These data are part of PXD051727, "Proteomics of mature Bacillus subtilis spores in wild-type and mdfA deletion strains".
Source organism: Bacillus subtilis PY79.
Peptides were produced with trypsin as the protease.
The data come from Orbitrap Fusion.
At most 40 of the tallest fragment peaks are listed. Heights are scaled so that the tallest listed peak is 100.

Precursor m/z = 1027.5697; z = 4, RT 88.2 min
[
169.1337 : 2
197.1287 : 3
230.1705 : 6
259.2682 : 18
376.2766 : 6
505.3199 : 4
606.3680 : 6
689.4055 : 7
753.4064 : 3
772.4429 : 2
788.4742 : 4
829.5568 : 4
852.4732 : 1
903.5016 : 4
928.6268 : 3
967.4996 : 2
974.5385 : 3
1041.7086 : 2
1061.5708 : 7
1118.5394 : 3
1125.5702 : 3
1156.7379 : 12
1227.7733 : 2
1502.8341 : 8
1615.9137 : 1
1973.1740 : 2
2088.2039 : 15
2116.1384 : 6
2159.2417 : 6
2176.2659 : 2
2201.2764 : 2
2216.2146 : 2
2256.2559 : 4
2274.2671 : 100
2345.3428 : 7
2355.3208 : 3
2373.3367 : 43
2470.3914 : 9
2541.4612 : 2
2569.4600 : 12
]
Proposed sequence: (+229.16)-LK(+229.16)EVLDAC(+57.02)DIK(+229.16)DADVPVISNVSADVM(+15.99)TEK(+229.16), probability 99%
Modifications: a TMT 6/10/11-plex tag on the N-terminus, a TMT 6/10/11-plex tag on K2, carbamidomethylation on C8, a TMT 6/10/11-plex tag on K11, oxidation on M26 and a TMT 6/10/11-plex tag on K29
Monoisotopic mass: 4106.2302 Da
Mass error: +4.7 ppm
Explained intensity: 90%
Backbone bonds with an ion: 21 of 28
Protein's organism: Bacillus subtilis
Observed mass: 4106.250 Da
Order not shown by the fragments: L1-E3, C8-D9, I18-V21, S22-A23
Assignments:
376.2766	y1
505.3199	y2
606.3680	y3
753.4064	y4
852.4732	y5
967.4996	y6
1125.5702	y8
829.5568	b3
928.6268	b4
1041.7086	b5
1156.7379	b6
1227.7733	b7
1502.8341	b9
1615.9137	b10
1973.1740	b11
2088.2039	b12
2159.2417	b13
2274.2671	b14
2373.3367	b15
2470.3914	b16
2569.4600	b17
689.4055	y4-64
788.4742	y5-64
903.5016	y6-64
974.5385	y7-64
1061.5708	y8-64
2256.2559	b14-18
2355.3208	b15-18
2345.3428	a15
2541.4612	a17
169.1337	internal VP-28
197.1287	internal VP
230.1705	cleaved tag